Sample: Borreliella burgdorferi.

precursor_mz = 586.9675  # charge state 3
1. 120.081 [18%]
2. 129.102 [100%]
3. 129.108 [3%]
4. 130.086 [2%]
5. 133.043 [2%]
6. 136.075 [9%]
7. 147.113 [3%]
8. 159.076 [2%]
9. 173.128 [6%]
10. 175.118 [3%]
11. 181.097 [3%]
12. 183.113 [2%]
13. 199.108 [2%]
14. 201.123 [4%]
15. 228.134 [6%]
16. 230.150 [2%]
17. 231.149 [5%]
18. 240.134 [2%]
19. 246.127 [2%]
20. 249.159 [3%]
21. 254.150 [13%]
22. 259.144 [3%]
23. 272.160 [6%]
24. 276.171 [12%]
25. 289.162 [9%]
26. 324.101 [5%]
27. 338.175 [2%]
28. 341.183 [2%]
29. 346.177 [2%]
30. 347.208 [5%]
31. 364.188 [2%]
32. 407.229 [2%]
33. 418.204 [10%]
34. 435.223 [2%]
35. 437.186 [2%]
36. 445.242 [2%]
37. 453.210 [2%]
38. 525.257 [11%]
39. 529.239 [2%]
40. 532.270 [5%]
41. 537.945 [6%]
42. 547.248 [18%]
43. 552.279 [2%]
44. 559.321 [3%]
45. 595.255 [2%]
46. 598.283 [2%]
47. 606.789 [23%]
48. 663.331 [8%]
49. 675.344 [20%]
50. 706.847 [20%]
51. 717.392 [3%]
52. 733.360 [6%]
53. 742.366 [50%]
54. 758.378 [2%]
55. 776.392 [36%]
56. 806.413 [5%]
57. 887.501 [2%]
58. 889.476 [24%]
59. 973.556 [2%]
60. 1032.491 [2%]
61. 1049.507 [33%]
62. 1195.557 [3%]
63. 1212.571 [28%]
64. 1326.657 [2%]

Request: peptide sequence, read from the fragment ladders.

The neutral mass is 1757.881 Da for the 3+ precursor at m/z 586.9675.

In the y series, reading runs from the C-terminus and begins at water plus a proton (19.018):
y1 175.118: +156.100 = R
y(n) 289.162: +114.044 = maybe N, or G + G
y(n) 418.204: +129.042 = E
y(n) 547.248: +129.044 = E
y(n) 675.344: +128.096 = K
y(n) 776.392: +101.048 = T
y(n) 889.476: +113.084 = L/I
y(n) 1049.507: +160.031 = C(+57.02)
y(n) 1212.571: +163.064 = Y
How far from the last y ion to MH+? 546.32 = a gap, not read here

Here is the b series, read from the N-terminus and starting from a proton (1.007):
b2 276.171: +275.164 = a mass that would fit F + K
b3 347.208: +71.037 = A

Across the two ladders, b 347.208 to the complement of y 1212.571: 200.12 = a mass that would fit L/I + S, or T + V

Sequence with mass gaps: [275.164 Da]A[200.12 Da]YC[+57.0215]LTKEE[114.044 Da]R. Leu and Ile weigh the same, so both are written L.

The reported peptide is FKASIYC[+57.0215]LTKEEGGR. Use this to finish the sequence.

The gap of 275.164 is FK, calculated 275.163.
The gap of 200.12 is SI, calculated 200.116.
The gap of 114.044 is GG, calculated 114.043.
Peptide mass: 1757.877 Da (calculated).

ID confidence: 99%
Matched peaks:
* 120.081 = immonium F
* 133.043 = immonium C(cam)
* 136.075 = immonium Y
* 159.076 = internal AS
* 173.128 = internal SI-CO
* 175.118 = y1
* 183.113 = internal SI-H2O
* 201.123 = internal SI
* 230.150 = internal TK
* 254.150 = internal ASI-H2O
* 259.144 = b2-NH3
* 272.160 = internal ASI
* 276.171 = b2
* 289.162 = y3
* 324.101 = internal YC[+57.0215]
* 338.175 = y6++
* 346.177 = internal SIY-H2O
* 347.208 = b3
* 364.188 = internal SIY
* 418.204 = y4
* 435.223 = internal ASIY
* 437.186 = internal IYC[+57.0215]
* 445.242 = y8++
* 525.257 = y9++
* 529.239 = y5-H2O
* 537.945 = y14+++
* 547.248 = y5
* 606.789 = y10++
* 663.331 = y11++
* 675.344 = y6
* 706.847 = y12++
* 733.360 = y13-H2O++
* 742.366 = y13++
* 758.378 = y7-H2O
* 776.392 = y7
* 806.413 = y14++
* 889.476 = y8
* 1049.507 = y9
* 1212.571 = y10